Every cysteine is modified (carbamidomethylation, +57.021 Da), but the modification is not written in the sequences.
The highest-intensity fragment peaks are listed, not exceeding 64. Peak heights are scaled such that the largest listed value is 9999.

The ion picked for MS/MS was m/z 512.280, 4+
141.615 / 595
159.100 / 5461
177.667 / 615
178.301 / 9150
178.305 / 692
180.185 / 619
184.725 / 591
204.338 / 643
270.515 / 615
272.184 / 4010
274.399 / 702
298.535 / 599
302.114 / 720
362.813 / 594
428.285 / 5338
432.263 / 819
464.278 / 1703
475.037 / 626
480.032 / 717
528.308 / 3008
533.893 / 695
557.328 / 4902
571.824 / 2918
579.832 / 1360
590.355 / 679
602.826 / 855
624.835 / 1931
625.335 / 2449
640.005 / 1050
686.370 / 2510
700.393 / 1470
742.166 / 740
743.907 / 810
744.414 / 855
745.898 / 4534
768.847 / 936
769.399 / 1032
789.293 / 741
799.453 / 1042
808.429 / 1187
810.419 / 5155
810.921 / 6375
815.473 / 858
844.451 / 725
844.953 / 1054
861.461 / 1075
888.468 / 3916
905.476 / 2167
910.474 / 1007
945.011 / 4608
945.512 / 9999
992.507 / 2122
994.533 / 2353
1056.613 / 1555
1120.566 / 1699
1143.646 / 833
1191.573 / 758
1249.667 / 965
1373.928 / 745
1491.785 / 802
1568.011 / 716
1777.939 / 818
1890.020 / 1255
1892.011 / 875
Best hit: LVMAESEKSQKLEERLR 99%
PTMs: none; Monoisotopic mass: 2045.0939 Da; Share of listed intensity explained: 69%; Organism: Homo sapiens
Fragment annotation: y6 at 815.47; z1 at 159.10; z2 at 272.18; z3 at 428.29; z4 at 557.33; z5 at 686.37; z6 at 799.45; z7^2+ at 464.28; z8^2+ at 528.31; z9^2+ at 571.82; z11^2+ at 700.39; z12^2+ at 743.91; z13^2+ at 808.43; c4 at 432.26; c8 at 905.48; c9 at 992.51; c10 at 1120.57; c11^2+ at 624.84; c13^2+ at 745.90; c14^2+ at 810.42; c15^2+ at 888.47; c16^2+ at 945.01; z8+H at 1056.61; z9+H at 1143.65; c11^2+ M+1 at 625.34; z12^2+ M+1 at 744.41; c14^2+ M+1 at 810.92; c16^2+ M+1 at 945.51

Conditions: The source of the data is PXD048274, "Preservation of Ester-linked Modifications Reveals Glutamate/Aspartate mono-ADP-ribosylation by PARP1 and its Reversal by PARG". The sample under study is from Homo sapiens. Conditions of this sample: strain: U2OS; material: cells; genotype: HPF1 knockout; treatment: hydrogen peroxide; dose: 2 mM; time: 10 min; extract: nuclear soluble fraction, mono-ADP-ribose peptide enrichment. Digestion protease: trypsin. Note that the data were acquired on Orbitrap Fusion Lumos with ETD fragmentation.